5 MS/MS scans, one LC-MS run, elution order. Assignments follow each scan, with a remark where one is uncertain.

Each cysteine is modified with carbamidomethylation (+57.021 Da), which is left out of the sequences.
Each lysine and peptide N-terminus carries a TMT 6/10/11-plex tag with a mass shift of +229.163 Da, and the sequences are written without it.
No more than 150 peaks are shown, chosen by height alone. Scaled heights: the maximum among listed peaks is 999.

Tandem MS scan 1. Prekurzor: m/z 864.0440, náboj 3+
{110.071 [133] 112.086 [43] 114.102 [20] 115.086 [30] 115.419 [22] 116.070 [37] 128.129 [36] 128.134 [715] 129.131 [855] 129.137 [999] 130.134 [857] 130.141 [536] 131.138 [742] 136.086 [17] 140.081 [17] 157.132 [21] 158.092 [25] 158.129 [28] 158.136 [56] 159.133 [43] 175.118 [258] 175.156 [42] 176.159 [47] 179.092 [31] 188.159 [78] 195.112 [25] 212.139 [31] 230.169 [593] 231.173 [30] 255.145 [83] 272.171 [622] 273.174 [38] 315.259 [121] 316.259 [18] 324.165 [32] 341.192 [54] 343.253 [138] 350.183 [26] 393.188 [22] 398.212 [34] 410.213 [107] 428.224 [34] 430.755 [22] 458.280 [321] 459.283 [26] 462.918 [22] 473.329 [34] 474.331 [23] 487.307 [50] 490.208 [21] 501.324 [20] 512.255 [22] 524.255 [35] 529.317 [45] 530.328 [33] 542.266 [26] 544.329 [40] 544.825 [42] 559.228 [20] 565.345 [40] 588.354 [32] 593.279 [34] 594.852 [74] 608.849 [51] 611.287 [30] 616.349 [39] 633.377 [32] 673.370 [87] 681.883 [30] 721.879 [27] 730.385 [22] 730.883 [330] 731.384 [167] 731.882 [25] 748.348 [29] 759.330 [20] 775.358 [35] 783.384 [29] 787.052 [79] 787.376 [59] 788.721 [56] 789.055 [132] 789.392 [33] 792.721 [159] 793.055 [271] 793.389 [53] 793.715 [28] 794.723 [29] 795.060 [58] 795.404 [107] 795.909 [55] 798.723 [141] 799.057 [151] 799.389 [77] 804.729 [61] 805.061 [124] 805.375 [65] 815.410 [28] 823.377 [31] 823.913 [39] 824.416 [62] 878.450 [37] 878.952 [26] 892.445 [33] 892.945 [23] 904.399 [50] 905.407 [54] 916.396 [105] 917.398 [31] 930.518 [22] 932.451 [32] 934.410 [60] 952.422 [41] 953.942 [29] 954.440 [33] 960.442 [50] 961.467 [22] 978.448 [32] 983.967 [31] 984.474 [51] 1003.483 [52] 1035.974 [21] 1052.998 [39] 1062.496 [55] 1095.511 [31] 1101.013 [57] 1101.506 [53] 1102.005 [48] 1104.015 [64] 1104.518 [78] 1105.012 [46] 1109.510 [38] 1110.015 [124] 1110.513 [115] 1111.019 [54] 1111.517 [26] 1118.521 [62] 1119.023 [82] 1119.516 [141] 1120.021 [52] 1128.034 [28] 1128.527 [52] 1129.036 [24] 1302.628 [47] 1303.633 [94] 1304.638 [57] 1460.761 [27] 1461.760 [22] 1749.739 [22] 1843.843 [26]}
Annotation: 110.071 (imm H), 112.086 (imm R-NH3), 128.129 (tag reporter), 128.134 (tag reporter), 129.131 (tag reporter), 129.137 (tag reporter), 130.134 (tag reporter), 130.141 (tag reporter), 131.138 (tag reporter), 158.092 (y1-NH3), 175.118 (y1), 230.169 (tag ion), 231.173 (tag ion isotope), 255.145 (y2-NH3), 272.171 (y2), 273.174 (y2 isotope), 315.259 (a1), 316.259 (a1 isotope), 341.192 (y3-H3PO4), 343.253 (b1), 428.224 (y4-H3PO4), 458.280 (b2), 459.283 (b2 isotope), 487.307 (b5 2+), 501.324 (a3), 529.317 (b3), 542.266 (y5-H3PO4), 544.329 (b6 2+), 588.354 (a4), 608.849 (b7 2+), 616.349 (b4), 673.370 (b8 2+), 721.879 (b9-H2O 2+), 730.883 (b9 2+), 731.384 (b9 2+ isotope), 731.882 (b9 2+ 2nd isotope), 795.404 (b10 2+), 795.909 (b10 2+ isotope), 815.410 (b11-NH3 2+), 823.913 (b11 2+), 824.416 (b11 2+ isotope), 892.445 (b12 2+), 892.945 (b12 2+ isotope), 983.967 (b14-H3PO4 2+), 984.474 (b14-H3PO4 2+ isotope), 1460.761 (b9), 1461.760 (b9 isotope)
Best match: IDASKNEEDEGHS(+79.97)NSS(+79.97)PR
Match confidence: confident

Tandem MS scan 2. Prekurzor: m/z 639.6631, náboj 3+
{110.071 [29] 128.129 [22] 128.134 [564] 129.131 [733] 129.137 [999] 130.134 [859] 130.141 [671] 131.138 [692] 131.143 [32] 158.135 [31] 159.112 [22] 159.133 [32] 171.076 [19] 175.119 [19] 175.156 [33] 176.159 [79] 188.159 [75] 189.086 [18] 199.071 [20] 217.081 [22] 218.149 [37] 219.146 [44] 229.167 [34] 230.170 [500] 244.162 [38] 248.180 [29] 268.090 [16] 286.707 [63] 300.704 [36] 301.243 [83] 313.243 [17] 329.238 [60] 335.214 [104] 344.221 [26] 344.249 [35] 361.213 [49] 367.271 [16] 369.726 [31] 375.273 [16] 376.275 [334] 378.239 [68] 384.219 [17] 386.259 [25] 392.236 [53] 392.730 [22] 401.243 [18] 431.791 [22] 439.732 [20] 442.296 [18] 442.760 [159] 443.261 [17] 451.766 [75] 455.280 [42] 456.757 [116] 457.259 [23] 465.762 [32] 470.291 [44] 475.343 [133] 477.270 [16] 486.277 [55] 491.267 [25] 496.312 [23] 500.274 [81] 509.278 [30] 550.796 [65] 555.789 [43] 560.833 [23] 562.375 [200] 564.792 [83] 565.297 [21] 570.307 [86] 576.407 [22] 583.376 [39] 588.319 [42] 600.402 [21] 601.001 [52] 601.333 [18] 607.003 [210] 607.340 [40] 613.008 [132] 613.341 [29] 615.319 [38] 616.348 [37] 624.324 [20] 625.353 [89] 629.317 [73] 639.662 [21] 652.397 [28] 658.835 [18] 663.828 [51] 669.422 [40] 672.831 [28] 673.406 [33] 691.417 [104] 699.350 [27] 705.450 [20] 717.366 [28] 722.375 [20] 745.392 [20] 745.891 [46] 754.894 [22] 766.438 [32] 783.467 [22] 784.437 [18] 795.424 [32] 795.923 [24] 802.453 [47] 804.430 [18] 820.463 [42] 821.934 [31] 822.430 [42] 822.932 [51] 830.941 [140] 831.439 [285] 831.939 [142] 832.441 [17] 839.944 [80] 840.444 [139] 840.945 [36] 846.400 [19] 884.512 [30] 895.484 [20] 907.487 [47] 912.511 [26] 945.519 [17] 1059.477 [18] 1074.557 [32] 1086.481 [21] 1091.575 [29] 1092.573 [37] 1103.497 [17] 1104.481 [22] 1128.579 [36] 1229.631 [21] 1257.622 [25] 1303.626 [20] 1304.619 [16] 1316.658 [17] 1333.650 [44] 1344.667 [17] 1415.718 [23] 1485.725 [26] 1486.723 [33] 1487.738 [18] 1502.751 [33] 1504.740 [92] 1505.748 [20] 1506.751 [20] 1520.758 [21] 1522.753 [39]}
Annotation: 128.129 (tag reporter), 128.134 (tag reporter), 129.131 (tag reporter), 129.137 (tag reporter), 130.134 (tag reporter), 130.141 (tag reporter), 131.138 (tag reporter), 131.143 (tag reporter), 230.170 (tag ion), 244.162 (b2 2+), 300.704 (b3 2+), 335.214 (b4-H3PO4 2+), 376.275 (y1), 392.236 (b5-H3PO4 2+), 456.757 (b6-H3PO4 2+), 457.259 (b6-H3PO4 2+ isotope), 470.291 (b2-NH3), 475.343 (y2), 500.274 (b7-H3PO4 2+), 562.375 (y3), 564.792 (b8-H3PO4 2+), 565.297 (b8-H3PO4 2+ isotope), 583.376 (b3-NH3), 600.402 (b3), 607.003 (prec-H3PO4 3+), 607.340 (prec-H3PO4 3+ isotope), 629.317 (b9-H3PO4 2+), 639.662 (prec 3+), 669.422 (b4-H3PO4), 672.831 (b10-H3PO4 2+), 673.406 (y4-H2O), 691.417 (y4), 717.366 (y11-H3PO4 2+), 783.467 (b5-H3PO4), 802.453 (y5-H2O), 820.463 (y5), 907.487 (y6), 912.511 (b6-H3PO4), 1128.579 (b8-H3PO4), 1257.622 (b9-H3PO4), 1344.667 (b10-H3PO4)
Best match: RTLS(+79.97)NESEESVK
Match confidence: confident

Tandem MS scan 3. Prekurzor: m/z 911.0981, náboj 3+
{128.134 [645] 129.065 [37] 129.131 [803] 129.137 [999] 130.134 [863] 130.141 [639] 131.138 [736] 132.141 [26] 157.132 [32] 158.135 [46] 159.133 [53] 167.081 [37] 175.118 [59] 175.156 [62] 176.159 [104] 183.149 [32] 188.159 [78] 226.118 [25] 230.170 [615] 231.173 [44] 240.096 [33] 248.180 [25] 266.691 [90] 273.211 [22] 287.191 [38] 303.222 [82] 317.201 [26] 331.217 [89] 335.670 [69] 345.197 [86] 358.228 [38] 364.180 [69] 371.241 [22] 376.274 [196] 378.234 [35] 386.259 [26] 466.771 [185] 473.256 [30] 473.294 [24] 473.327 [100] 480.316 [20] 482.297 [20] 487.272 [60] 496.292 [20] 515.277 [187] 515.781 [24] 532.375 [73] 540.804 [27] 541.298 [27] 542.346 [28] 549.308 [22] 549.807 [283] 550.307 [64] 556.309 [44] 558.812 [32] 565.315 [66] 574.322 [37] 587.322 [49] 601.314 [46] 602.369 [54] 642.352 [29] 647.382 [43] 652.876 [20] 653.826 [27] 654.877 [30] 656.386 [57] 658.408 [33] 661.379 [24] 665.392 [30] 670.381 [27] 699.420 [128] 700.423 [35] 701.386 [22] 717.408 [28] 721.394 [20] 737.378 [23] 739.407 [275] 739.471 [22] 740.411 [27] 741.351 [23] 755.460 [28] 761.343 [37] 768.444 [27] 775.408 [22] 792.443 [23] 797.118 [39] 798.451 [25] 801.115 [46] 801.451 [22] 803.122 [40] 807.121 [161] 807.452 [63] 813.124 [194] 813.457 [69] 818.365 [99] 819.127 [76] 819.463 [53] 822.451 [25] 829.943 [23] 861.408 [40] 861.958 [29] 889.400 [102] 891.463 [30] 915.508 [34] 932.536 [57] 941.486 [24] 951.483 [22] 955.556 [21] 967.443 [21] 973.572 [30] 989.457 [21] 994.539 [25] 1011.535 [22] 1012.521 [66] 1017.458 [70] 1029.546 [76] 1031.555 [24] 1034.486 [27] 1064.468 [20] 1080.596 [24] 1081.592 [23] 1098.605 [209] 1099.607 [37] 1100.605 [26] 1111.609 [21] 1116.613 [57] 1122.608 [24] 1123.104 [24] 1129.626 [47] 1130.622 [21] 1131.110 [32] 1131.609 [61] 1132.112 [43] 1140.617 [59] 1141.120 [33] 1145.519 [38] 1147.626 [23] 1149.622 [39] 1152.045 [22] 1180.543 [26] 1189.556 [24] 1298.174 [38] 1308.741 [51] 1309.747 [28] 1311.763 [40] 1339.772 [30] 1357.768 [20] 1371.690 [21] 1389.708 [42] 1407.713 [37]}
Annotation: 128.134 (tag reporter), 129.131 (tag reporter), 129.137 (tag reporter), 130.134 (tag reporter), 130.141 (tag reporter), 131.138 (tag reporter), 132.141 (tag reporter isotope), 175.118 (y1), 230.170 (tag ion), 231.173 (tag ion isotope), 358.228 (b1), 371.241 (y3), 487.272 (b2), 601.314 (b3), 642.352 (y6), 721.394 (y7-H2O), 739.407 (y7), 740.411 (y7 isotope), 761.343 (b4), 818.365 (b5), 822.451 (y8-H3PO4), 861.408 (a6), 889.400 (b6), 1017.458 (b7), 1145.519 (b8), 1389.708 (y15-H3PO4)
Best match: QENCGAQQVPAGPGTST(+79.97)PPSSPVR
Match confidence: likely
Next best: QENCGAQQVPAGPGTS(+79.97)TPPSSPVR (unlikely)
These differ only in where the modification sits.

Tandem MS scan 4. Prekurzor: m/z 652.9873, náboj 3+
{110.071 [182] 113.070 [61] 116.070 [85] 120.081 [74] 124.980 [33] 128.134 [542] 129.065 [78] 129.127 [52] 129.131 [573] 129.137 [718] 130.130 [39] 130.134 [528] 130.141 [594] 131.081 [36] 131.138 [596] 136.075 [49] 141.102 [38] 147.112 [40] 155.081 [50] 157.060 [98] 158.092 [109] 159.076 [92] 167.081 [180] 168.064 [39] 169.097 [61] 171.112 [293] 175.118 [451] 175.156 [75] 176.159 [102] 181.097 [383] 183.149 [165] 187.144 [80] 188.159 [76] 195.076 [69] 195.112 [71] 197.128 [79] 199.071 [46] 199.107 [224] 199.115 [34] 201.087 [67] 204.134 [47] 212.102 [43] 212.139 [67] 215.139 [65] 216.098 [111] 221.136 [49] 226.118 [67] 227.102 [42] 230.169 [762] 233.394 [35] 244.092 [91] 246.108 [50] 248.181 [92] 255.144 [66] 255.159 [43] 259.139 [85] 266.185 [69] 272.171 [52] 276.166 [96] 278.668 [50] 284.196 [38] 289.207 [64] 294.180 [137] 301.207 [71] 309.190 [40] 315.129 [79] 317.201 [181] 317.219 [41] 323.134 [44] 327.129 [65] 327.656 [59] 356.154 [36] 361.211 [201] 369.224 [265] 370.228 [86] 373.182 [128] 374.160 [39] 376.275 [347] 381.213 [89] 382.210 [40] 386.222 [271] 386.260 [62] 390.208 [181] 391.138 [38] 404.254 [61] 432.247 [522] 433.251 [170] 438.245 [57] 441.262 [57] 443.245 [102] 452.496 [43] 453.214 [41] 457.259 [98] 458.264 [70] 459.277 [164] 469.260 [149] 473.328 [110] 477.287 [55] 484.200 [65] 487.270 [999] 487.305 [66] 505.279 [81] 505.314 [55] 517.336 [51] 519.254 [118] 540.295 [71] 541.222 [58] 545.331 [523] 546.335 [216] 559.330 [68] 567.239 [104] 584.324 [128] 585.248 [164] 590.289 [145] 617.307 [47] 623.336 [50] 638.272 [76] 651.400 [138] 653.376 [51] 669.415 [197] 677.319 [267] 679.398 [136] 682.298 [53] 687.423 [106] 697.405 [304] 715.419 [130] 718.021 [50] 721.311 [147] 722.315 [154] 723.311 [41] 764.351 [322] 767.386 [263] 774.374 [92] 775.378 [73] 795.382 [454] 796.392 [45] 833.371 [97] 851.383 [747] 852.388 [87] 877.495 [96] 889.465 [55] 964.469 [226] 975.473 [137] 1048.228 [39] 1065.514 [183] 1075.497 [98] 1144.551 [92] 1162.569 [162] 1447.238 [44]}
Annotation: 128.134 (tag reporter), 129.127 (tag reporter), 129.131 (tag reporter), 129.137 (tag reporter), 130.130 (tag reporter), 130.134 (tag reporter), 130.141 (tag reporter), 131.081 (int(SA-CO)), 131.138 (tag reporter), 158.092 (y1-NH3), 159.076 (int(SA)), 171.112 (int(TP-CO)), 175.118 (y1), 181.097 (int(TP-H2O)), 187.144 (int(TI-CO)), 197.128 (int(TI-H2O)), 199.107 (int(TP)), 201.087 (int(AE)), 215.139 (int(TI)), 216.098 (int(NT)), 230.169 (tag ion), 244.092 (int(EN)), 246.108 (int(SSA)), 259.139 (y2-NH3), 276.166 (y2), 289.207 (a1), 315.129 (int(AEN)), 317.201 (b1), 373.182 (y3-NH3), 386.222 (b2-H3PO4), 390.208 (y3), 484.200 (b2), 487.270 (b3-H3PO4), 519.254 (y4), 567.239 (b3-H2O), 584.324 (b4-H3PO4), 585.248 (b3), 590.289 (y5), 677.319 (y6), 682.298 (b4), 697.405 (b5-H3PO4), 764.351 (y7), 767.386 (a5), 795.382 (b5), 796.392 (b5 isotope), 833.371 (y8-H2O), 851.383 (y8), 852.388 (y8 isotope), 964.469 (y9), 975.473 (b7-H2O), 1065.514 (y10), 1144.551 (y11-H2O), 1162.569 (y11)
Best match: SS(+79.97)TPLPTISSSAENTR
Match confidence: probable
Next best: SST(+79.97)PLPTISSSAENTR (unlikely)
These differ only in where the modification sits.

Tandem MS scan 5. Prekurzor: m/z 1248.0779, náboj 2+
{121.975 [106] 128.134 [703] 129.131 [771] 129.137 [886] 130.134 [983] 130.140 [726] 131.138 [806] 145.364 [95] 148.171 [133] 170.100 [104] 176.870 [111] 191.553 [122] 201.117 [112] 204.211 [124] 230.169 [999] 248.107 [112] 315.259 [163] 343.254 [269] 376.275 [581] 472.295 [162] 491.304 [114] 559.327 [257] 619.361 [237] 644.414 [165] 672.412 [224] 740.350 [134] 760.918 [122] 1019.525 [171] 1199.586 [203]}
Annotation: 128.134 (tag reporter), 129.131 (tag reporter), 129.137 (tag reporter), 130.134 (tag reporter), 130.140 (tag reporter), 131.138 (tag reporter), 230.169 (tag ion), 315.259 (a1), 343.254 (b1), 376.275 (y1), 472.295 (b2), 491.304 (y2), 559.327 (b3), 619.361 (y4), 644.414 (a4), 672.412 (b4), 1019.525 (b7-H3PO4)
Best match: LESLYS(+79.97)DEEDESAVGADK
Match confidence: possible
Next best: LESLYSDEEDES(+79.97)AVGADK (unlikely)
These differ only in where the modification sits.

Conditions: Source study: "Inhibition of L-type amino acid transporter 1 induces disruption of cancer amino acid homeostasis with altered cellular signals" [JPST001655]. The sample derives from Homo sapiens. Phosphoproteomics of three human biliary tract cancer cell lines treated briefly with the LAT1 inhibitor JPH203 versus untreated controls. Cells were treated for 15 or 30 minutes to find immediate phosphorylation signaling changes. Conditions of this sample: material: biliary tract cancer cells; strain: KKU-055; time: 30 min; extract: Fe(III)-IMAC phosphopeptide enrichment. Enzyme: trypsin. Spectra from Q Exactive.